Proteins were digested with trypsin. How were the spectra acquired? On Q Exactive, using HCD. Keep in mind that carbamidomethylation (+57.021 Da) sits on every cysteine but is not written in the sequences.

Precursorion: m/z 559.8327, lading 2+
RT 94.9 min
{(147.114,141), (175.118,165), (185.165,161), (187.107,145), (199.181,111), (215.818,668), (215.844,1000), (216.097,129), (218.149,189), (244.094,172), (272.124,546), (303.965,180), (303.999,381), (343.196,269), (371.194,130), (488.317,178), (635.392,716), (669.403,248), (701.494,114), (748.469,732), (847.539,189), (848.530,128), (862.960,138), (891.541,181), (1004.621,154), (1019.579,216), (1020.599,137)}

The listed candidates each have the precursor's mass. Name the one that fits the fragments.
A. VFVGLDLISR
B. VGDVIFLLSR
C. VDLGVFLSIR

VGDVIFLLSR, choice B. Matches among the b and y ions: 3 for A, 8 for B and 4 for C.

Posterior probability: 99%
Assigned peaks: 175.118 [y1]; 272.124 [b3]; 343.196 [a4]; 371.194 [b4]; 488.317 [y4]; 635.392 [y5]; 748.469 [y6]; 847.539 [y7]; 1019.579 [y9]